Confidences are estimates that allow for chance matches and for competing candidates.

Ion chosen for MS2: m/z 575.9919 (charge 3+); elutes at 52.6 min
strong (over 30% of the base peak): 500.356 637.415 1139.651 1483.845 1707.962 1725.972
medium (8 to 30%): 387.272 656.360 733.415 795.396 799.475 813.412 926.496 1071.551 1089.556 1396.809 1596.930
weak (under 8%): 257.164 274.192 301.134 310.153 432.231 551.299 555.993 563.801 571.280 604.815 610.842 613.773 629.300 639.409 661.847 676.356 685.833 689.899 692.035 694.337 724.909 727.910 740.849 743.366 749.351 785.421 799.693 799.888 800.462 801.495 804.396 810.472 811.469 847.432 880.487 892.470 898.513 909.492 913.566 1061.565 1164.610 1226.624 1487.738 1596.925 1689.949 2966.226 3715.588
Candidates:
1) ELSTRPEIYHLLVR | near certain
Mass error: -2.0 ppm
Bonds covered: 10 of 13
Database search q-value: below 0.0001
Order not fixed by the main ion series: T4-R5, P6-E7, V13-R14
Identified fragments:
  257.164 y2-NH3+
  274.192 y2+
  387.272 y3+
  500.356 y4+
  637.415 y5+
  661.847 b11-NH3++
  689.899 y11-H2O++
  733.415 y12-H2O++
  785.421 a7+
  795.396 b7-H2O+
  813.412 b7+
  913.566 y7+
  926.496 b8+
  1061.565 a9+
  1071.551 b9-H2O+
  1089.556 b9+
  1139.651 y9+
  1226.624 b10+
  1396.809 y11+
  1483.845 y12+
  1596.925 y13+
  1725.972 prec+

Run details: Material from Adineta vaga was analysed. Sample conditions: material: whole animal soluble protein extract. The digestion used trypsin. MS instrument: timsTOF Pro.